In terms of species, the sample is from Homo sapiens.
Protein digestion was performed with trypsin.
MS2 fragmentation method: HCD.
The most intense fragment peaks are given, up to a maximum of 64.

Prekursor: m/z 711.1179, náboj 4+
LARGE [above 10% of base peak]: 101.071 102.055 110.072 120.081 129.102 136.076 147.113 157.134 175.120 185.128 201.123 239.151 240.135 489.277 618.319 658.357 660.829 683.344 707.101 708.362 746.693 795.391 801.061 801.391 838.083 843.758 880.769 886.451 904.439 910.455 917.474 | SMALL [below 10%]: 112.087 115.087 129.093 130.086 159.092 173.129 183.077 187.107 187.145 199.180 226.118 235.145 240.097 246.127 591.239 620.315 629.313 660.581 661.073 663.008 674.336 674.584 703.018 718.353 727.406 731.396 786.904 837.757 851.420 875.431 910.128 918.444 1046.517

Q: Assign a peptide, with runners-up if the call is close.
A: LAQKYDHQREQELREWIEGVTGR
Certainty: very high

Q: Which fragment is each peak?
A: 101.07 imm(Q), 102.06 imm(E), 110.07 imm(H), 112.09 imm(R-NH3), 136.08 imm(Y), 157.13 a2, 159.09 imm(W), 173.13 int VT-CO, 175.12 y1, 185.13 b2, 201.12 int VT, 489.28 y5, 618.32 y6, 658.36 y11^2+, 708.36 y17^3+, 731.40 y7, 746.69 y18^3+, 786.90 y13^2+, 801.06 y19^3+, 843.76 y20^3+, 851.42 y14^2+, 886.45 y21^3+, 910.13 y22^3+, 917.47 y8, 1046.52 y9

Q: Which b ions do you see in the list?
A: b2.

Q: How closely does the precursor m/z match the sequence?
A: The deviation from the calculated m/z of 711.1152 is +3.8 ppm.